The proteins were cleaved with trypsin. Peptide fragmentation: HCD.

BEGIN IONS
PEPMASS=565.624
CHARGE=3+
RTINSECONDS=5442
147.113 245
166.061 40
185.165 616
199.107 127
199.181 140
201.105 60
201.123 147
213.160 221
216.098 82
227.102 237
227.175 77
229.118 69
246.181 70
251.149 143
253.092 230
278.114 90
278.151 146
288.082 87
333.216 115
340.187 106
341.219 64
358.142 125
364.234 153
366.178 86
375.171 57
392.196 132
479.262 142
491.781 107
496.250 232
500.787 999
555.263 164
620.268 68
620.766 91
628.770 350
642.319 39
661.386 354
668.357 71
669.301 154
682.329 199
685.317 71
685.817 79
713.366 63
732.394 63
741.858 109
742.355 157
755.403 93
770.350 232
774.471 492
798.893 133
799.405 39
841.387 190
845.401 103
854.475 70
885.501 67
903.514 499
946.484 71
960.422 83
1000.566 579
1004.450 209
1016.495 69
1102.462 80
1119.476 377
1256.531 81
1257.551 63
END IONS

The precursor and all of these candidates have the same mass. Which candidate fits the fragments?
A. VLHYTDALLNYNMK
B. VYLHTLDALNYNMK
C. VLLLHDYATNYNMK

C fits best.

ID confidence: secure, 99%
Identified fragments: y(1) = 147.113 | a(2) = 185.165 | b(2) = 213.160 | y(2) = 278.151 | internal LLH = 364.234 | internal LHD = 366.178 | y(3)-NH3 = 375.171 | y(3) = 392.196 | internal LLHD = 479.262 | y(4) = 555.263 | y(10)++ = 628.770 | y(5) = 669.301 | y(11)++ = 685.317 | y(11)++ 13C = 685.817 | y(12)++ = 741.858 | y(12)++ 13C = 742.355 | y(6) = 770.350 | y(7) = 841.387 | b(7) = 854.475 | y(8) = 1004.450 | y(9) = 1119.476 | y(10) = 1256.531
Probably co-isolated: MPELSQISVK, 2+, precursor 566.31. Ions: y(2) = 246.181 | y(3) = 333.216 | b(3) = 358.142 | y(6) = 661.386 | y(7) = 774.471 | b(7) = 799.405 | y(8) = 903.514 | y(9) = 1000.566